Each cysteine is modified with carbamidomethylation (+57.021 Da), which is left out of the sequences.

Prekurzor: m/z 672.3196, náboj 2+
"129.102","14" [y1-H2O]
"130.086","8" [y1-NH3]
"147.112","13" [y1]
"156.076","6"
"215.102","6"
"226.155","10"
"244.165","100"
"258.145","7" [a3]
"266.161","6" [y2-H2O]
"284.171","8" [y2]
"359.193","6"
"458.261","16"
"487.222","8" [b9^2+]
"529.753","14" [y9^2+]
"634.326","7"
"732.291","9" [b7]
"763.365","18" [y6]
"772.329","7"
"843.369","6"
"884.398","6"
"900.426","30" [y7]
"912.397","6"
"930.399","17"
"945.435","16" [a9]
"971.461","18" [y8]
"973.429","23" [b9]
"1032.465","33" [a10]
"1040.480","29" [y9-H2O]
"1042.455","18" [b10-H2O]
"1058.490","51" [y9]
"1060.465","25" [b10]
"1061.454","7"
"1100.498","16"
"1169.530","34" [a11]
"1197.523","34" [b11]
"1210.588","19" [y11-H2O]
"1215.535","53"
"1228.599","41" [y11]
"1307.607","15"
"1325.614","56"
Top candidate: DGISAHELQSHK plus a sodium ion in place of a proton (+21.982 Da), site not determined
Match confidence: good
Other contenders: none in contention
Source protein: Glutamate dehydrogenase (g.30546, A0A1B6F7Z4) | Residues: 326-337 | Precursor neutral mass: 1342.625 Da

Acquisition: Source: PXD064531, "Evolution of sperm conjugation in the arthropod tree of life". Conditions of this sample: organism: Cuerna striata; material: spermatostyles (pooled from several males); extract: SDS-PAGE gel slice, in-gel tryptic digest; fraction: gel slice 2. Digestion was done with trypsin. Data acquired on Orbitrap Fusion Lumos.